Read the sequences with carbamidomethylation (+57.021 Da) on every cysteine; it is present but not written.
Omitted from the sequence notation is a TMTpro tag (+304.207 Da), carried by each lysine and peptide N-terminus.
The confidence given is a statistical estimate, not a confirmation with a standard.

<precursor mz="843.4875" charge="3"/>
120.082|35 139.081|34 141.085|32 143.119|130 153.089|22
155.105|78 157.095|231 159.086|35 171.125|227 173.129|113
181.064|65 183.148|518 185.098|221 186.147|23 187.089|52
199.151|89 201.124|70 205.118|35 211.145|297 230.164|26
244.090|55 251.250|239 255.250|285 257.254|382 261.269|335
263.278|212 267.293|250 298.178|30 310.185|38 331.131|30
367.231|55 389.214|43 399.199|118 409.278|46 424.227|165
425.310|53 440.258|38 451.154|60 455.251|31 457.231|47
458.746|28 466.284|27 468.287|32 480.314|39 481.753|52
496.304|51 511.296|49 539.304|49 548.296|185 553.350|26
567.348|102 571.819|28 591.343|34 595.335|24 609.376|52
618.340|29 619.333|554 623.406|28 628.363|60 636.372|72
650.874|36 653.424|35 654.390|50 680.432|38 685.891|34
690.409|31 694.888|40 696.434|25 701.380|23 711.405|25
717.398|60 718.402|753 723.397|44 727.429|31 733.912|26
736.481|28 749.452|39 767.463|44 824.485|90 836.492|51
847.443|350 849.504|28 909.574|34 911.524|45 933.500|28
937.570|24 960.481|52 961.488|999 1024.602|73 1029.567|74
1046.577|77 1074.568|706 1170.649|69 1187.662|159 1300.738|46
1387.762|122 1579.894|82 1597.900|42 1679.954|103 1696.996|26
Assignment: DQAVENILLSPLVVASSLGLVS, probability 99%
Mods: only the fixed ones
Theoretical neutral mass: 2527.4434 Da
Precursor error: -1.1 ppm
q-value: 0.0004
Cleavage: one end was not made by the enzyme
Order not fixed by the main ion series: D1-Q2, P11-L12, V13-L20, V21-S22
Interpreted peaks: 961.488 -> b6; 718.402 -> b4; 1074.568 -> b7; 619.333 -> b3; 847.443 -> b5; 548.296 -> b2; 1187.662 -> b8; 1387.762 -> b10; 1679.954 -> b13-NH3; 567.348 -> PLVVAS internal; 1579.894 -> b12-H2O; 1046.577 -> a7; 409.278 -> PLVV internal; 1300.738 -> b9; 1597.900 -> b12; 480.314 -> PLVVA internal; 205.118 -> y2; 591.343 -> a3; 690.409 -> a4; 701.380 -> b4-NH3

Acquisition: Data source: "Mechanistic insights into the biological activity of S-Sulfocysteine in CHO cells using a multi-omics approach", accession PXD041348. Sample origin: Cricetulus griseus. Sample details: run type: fraction series; strain: CHO-K1 GS; material: cells; extract: tryptic peptides, high pH reversed-phase fraction; fraction: fraction 4. Proteolysis was carried out with trypsin. Measured on timsTOF Pro.